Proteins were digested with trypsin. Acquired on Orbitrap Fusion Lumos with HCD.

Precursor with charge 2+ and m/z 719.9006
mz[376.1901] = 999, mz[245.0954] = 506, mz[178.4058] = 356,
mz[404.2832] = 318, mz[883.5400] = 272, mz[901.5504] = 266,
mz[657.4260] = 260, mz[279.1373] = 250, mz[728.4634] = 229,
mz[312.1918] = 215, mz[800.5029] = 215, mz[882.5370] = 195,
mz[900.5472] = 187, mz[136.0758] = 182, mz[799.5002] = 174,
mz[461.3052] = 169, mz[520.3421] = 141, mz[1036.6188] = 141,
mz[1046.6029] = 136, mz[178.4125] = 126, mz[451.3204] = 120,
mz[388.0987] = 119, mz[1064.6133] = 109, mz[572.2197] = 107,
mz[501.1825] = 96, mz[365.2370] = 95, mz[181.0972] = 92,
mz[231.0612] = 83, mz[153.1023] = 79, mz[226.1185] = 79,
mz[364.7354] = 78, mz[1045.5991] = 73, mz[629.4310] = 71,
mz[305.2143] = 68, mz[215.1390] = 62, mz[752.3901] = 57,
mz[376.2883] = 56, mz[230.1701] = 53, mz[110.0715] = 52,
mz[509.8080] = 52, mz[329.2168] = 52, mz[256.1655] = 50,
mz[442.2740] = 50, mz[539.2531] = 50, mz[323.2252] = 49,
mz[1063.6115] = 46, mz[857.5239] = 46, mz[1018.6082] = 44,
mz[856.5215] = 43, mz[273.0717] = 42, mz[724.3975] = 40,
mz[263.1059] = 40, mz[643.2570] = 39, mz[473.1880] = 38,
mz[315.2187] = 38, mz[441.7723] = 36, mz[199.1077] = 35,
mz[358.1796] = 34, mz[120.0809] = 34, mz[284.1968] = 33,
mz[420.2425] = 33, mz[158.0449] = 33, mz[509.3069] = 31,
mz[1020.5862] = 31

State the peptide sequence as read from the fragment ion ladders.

For the precursor at m/z 719.9006 in charge state 2+, the neutral mass is 1437.787 Da.

y ladder from the C-terminus, baseline water + proton = 19.018:
y2 279.1373: +260.1195 = possibly L/I + M(+15.99), or P + Y
y3 376.1901: +97.0528 = P
y4 539.2531: +163.0630 = Y
Last y ion to MH+: 899.54 = an unread stretch

Reading the b ions from the N-terminus, with a proton (1.007) as the start:
b1 404.2832: +403.2759 = V with the terminal +304.21
b2 461.3052: +57.0220 = G
b4 657.4260: +196.1208 = possibly P + V
b5 728.4634: +71.0374 = A
b6 799.5002: +71.0368 = A
b7 900.5472: +101.0470 = T
b8 1063.6115: +163.0643 = Y
From the final b ion to the full peptide (MH+, water subtracted): 357.17 = an unread stretch

Partial sequence: (tmtpro)-VG{196.1208}AATYP{260.1195}.

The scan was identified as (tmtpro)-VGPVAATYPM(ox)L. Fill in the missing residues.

The gap of 196.1208 is PV, calculated 196.121.
The gap of 260.1195 is M(ox)L, calculated 260.119.
Its calculated mass is 1437.786 Da, and the precursor gives 1437.787.

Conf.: 99%
Annotated peaks: 136.0758 is immonium Y | 215.1390 is y2-CH4SO | 245.0954 is int. PM(ox) | 279.1373 is y2 | 305.2143 is tag ion | 312.1918 is y3-CH4SO | 358.1796 is y3-H2O | 376.1901 is y3 | 376.2883 is a1 | 404.2832 is b1 | 461.3052 is b2 | 539.2531 is y4 | 629.4310 is a4 | 657.4260 is b4 | 728.4634 is b5 | 799.5002 is b6 | 882.5370 is b7-H2O | 900.5472 is b7 | 1045.5991 is b8-H2O | 1063.6115 is b8